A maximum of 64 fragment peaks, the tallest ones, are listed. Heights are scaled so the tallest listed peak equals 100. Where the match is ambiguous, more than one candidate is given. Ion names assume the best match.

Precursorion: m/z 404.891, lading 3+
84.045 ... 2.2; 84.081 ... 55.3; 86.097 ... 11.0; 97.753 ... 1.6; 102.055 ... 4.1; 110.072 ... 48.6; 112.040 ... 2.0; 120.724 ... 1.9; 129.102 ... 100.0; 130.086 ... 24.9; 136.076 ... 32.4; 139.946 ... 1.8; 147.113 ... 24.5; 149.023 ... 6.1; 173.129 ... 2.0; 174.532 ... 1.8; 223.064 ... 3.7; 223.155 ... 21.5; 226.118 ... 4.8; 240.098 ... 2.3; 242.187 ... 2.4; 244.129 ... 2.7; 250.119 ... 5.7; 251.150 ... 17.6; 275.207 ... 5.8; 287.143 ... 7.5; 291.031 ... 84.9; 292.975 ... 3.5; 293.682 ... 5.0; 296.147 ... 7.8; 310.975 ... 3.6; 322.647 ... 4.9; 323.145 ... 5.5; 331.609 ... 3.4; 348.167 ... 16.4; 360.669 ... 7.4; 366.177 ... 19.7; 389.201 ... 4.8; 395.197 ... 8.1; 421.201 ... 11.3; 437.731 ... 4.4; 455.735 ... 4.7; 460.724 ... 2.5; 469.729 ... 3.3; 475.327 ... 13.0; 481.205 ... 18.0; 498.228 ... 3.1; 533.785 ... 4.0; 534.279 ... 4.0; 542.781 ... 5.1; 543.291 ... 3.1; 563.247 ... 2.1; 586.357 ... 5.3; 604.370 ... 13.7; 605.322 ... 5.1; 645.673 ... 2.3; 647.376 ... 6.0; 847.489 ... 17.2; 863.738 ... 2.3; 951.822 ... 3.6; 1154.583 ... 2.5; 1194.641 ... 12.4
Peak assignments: 147.11: y1 +K, 275.21: y2 +K, 475.33: y4 +SL, 604.37: y5 +E, 847.49: y7 +DK, 251.15: b2 +HI, 366.18: b3 +D, 481.21: b4 +D, 469.73: b8++, 533.79: b9++ +K, 129.10: y1-H2O, 130.09: y1-NH3, 586.36: y5-H2O, 293.68: y5-H2O++, 348.17: b3-H2O, 296.15: b5-H2O++, 360.67: b6-H2O++, 460.72: b8-H2O++, 223.16: a2, 84.05: immonium E-H2O, 84.08: immonium K-NH3, 86.10: immonium L/I, 102.06: immonium E, 110.07: immonium H
Likeliest peptide: HIDDKESLKK
Probability: 0.99
Formula: C52H89N15O18
Monoisotopic mass: 1211.6510 Da
Measured neutral mass: 1211.651 Da

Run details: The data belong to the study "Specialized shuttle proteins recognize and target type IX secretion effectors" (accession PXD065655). The biological material was derived from Flavobacterium johnsoniae. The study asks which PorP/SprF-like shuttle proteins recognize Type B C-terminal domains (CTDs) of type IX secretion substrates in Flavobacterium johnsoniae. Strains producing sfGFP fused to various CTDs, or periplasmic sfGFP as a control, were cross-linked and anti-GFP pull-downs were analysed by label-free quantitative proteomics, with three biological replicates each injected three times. Recorded for this sample: strain: CJ1827 (streptomycin-resistant derivative of ATCC 17061); material: cell lysate; medium: Casitone Yeast Extract (CYE); extract: anti-GFP co-immunoprecipitation after DSSO cross-linking. Digestion protease: trypsin. The spectra were recorded on Q Exactive Plus. These are deconvoluted peaks, so an ion of higher charge, the precursor included, can appear at its 1+ m/z.